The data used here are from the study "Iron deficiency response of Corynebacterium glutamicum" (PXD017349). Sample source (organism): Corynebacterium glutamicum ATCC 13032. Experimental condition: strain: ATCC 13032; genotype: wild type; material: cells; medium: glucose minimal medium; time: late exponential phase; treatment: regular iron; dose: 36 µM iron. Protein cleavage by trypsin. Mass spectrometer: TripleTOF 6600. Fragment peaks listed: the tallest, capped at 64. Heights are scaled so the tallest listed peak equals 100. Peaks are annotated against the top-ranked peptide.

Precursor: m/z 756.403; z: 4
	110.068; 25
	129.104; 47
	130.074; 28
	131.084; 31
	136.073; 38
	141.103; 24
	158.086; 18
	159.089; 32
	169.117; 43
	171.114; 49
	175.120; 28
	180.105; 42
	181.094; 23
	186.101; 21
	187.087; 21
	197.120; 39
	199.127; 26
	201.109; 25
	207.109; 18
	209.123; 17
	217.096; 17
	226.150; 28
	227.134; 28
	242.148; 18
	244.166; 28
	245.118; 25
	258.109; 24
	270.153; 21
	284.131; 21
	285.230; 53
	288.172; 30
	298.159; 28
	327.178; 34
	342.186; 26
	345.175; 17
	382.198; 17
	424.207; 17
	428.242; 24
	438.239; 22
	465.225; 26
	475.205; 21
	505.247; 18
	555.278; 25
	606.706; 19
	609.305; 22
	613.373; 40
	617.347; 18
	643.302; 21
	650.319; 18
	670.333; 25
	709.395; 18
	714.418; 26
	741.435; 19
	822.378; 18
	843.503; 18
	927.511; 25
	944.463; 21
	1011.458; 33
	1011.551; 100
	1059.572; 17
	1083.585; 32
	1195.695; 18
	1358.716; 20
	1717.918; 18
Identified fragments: y1+ 175.120 | y3++ 209.123 | y5+ 613.373 | y6+ 714.418 | y9+ 1011.551 | b2+ 171.114 | immonium Y 136.073 | immonium W 159.089
Best match: VAVAEAPTQEPKEWKYIAPAETPVELR [probable]
Theoretical neutral mass: 3021.5811 Da
Share of listed intensity explained: 19%
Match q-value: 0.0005
Source protein: 5-deoxy-glucuronate isomerase (Cgl0161, Q8NTZ0)
Residues: 101-127
Taxon: Corynebacterium glutamicum
Precursor neutral mass: 3021.583 Da
Residues the ladder does not order: V1-A2, V3-A18, P19-E21, P23-V24, E25-L26